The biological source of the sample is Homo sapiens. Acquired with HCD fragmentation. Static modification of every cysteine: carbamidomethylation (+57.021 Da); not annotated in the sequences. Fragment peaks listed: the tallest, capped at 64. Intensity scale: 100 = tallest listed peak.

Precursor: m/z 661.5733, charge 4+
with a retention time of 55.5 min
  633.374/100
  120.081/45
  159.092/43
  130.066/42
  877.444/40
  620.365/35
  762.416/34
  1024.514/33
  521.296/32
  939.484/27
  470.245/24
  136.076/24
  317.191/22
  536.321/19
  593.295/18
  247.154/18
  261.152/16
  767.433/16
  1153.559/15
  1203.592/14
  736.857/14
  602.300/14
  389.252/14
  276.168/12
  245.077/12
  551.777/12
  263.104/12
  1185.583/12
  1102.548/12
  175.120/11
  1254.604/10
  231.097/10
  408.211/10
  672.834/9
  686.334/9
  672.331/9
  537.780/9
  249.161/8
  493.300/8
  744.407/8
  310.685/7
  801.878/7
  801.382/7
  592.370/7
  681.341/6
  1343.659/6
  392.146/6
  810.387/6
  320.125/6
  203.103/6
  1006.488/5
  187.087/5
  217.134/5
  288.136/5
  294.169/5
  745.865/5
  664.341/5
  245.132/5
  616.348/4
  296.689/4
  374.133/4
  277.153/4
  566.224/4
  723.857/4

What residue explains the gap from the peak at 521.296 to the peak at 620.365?
It works out to 99.069, which fits valine (V) (residue mass 99.068).

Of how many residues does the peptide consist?
Residue count: 21.

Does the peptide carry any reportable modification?
No, none to report.

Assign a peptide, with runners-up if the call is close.
RHNIVFGDYTWTEFDEPFLTR [secure]

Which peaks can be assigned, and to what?
120.081,immonium F
136.076,immonium Y
159.092,immonium W
175.120,y1
203.103,internal-TE-CO
231.097,internal-TE
245.077,internal-DE
261.152,b4++
263.104,internal-FD
276.168,y2
288.136,internal-TW
294.169,b2
310.685,b5++
317.191,y5++
320.125,internal-FGD
374.133,internal-EFD-H2O
389.252,y3
392.146,internal-EFD
408.211,b3
470.245,b8++
493.300,a4
521.296,b4
536.321,y4
551.777,b9++
566.224,internal-DYTW
592.370,a5
593.295,b10-H2O++
602.300,b10++
616.348,y5-NH3
620.365,b5
633.374,y5
686.334,b11-H2O++
736.857,b12-H2O++
744.407,y6-H2O
745.865,b12++
762.416,y6
767.433,b6
801.382,b13-H2O++
801.878,b13-NH3++
810.387,b13++
877.444,y7
939.484,b8
1024.514,y8
1102.548,b9
1153.559,y9
1185.583,b10-H2O
1203.592,b10
1254.604,y10

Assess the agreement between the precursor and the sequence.
Theoretical m/z = 661.5711, thus error = +3.3 ppm.